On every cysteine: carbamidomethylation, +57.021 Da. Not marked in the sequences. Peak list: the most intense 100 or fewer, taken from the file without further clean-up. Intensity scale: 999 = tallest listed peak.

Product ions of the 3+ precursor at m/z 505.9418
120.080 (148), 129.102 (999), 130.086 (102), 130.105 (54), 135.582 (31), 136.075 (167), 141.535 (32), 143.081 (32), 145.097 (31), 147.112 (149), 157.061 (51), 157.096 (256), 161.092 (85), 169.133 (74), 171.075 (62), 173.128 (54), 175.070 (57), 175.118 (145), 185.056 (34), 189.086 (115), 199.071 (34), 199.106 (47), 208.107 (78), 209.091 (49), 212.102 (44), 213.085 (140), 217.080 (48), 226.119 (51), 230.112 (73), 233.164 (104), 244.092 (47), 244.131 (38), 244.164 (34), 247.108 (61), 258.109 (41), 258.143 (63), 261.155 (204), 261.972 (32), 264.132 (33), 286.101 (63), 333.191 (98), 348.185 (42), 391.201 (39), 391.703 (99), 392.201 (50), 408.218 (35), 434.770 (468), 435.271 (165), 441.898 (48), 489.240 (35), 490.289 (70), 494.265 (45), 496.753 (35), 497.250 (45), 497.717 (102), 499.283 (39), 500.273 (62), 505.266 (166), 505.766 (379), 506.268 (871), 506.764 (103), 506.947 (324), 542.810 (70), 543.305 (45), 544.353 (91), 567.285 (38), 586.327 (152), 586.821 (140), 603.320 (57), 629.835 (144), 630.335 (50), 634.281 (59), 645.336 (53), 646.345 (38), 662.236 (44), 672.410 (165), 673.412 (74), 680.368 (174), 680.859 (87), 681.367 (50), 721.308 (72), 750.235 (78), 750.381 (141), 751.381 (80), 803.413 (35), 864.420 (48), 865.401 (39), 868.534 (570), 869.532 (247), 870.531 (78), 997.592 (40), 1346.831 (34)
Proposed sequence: GVTSSSEPVQQLKR (confidence 99%)
Mods: none
Error: -1.1 ppm
Bond coverage: 9 of 13
Protein: Uridine 5'-monophosphate synthase (umps-1, G5EDZ2)
Position in protein: 468-481
Measured neutral mass: 1514.804 Da
Annotated peaks: 175.118: y1, 544.353: y4, 672.410: y5, 868.534: y7, 434.770: y7^2+, 499.283: y8^2+, 542.810: y9^2+, 586.327: y10^2+, 629.835: y11^2+, 680.368: y12^2+, 157.096: b2, 258.143: b3, 490.289: y8-H2O^2+, 129.102: a2, 500.273: prec-NH3^3+, 157.061: internal SS-H2O, 161.092: internal TS-CO, 171.075: internal TS-H2O, 175.070: internal SS, 189.086: internal TS, 199.071: internal SE-H2O, 217.080: internal SE, 130.105: a2 isotope, 435.271: y7^2+ isotope, 630.335: y11^2+ isotope, 673.412: y5 isotope, 869.532: y7 isotope, 870.531: y7 2nd isotope

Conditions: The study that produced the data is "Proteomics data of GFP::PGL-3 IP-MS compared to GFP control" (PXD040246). Source organism: Caenorhabditis elegans. Sample details: material: embryos; treatment: heat stress (26 °C); extract: GFP-Trap immunoprecipitation. Protease used: trypsin. Measured on Orbitrap Exploris 480 (HCD).